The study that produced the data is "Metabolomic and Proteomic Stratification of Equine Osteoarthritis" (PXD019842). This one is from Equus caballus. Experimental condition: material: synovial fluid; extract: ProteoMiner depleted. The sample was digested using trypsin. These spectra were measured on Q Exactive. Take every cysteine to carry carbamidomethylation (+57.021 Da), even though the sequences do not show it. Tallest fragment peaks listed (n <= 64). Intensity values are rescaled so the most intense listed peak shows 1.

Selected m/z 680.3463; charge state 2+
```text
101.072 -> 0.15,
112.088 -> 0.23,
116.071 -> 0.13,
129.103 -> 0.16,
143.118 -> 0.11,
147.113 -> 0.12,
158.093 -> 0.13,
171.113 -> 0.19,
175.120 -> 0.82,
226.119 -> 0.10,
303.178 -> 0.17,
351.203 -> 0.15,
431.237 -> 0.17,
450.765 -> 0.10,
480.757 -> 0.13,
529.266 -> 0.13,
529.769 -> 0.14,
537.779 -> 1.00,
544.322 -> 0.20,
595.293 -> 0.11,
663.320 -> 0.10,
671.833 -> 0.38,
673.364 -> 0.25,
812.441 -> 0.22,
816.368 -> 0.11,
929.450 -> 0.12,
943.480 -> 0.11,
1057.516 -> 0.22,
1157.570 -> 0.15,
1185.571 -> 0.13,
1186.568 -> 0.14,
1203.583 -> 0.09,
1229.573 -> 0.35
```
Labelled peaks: y1 (175.120), y2 (303.178), y3 (431.237), y4 (544.322), y5 (673.364), y7²⁺ (480.757), y8²⁺ (537.779), y9²⁺ (595.293), b2 (171.113), b7 (816.368), b8 (929.450), b9 (1057.516), b9²⁺ (529.266), b10 (1185.571), y1-NH3 (158.093), y6-NH3 (812.441), y7-NH3 (943.480), y10-NH3 (1229.573), a2 (143.118), a10 (1157.570), parent-NH3²⁺ (671.833), imm Q (101.072), imm R-NH3 (112.088), b9²⁺ M+1 (529.769), b10 M+1 (1186.568)
Sequences that fit:
1. IGDNMRELQQR (very strong, 99%)
Modified residues: none
Formula: C54H94N20O19S
Backbone bonds with an ion: 8 of 10
Species: Equus caballus
Stretches of unproven order: I1-G2, M5-R6